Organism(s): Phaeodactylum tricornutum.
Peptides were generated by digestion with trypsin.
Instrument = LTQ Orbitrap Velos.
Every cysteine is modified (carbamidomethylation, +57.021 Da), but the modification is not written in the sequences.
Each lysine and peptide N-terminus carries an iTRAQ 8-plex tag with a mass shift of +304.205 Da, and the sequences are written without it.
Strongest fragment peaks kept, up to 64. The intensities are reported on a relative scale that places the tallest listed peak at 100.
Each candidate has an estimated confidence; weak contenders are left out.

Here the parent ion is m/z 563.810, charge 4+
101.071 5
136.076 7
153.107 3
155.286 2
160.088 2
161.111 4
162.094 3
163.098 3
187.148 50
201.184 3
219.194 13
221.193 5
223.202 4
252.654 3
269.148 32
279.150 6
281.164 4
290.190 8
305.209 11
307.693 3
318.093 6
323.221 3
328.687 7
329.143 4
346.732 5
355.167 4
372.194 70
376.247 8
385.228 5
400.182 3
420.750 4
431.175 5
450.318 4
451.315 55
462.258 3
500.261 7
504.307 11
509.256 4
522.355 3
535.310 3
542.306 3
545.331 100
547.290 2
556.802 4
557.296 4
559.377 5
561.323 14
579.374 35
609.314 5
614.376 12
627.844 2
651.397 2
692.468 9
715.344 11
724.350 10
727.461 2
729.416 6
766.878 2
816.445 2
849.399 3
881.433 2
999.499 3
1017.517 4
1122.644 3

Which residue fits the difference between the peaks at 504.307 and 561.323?
The observed gap, 57.016, agrees with the residue mass of glycine (G), 57.021.

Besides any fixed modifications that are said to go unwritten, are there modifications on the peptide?
No.

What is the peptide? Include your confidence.
AQGPASGGSISDDLLQK
Match confidence: 99%

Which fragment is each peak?
451.315: y1+ | 579.374: y2+ | 290.190: y2++ | 346.732: y3++ | 376.247: b1+ | 504.307: b2+ | 561.323: b3+ | 729.416: b5+ | 816.445: b6+ | 1017.517: b9+ | 999.499: b9-H2O+ | 318.093: internal SDD | 431.175: internal ISDD | 101.071: Q immonium | 305.209: whole tag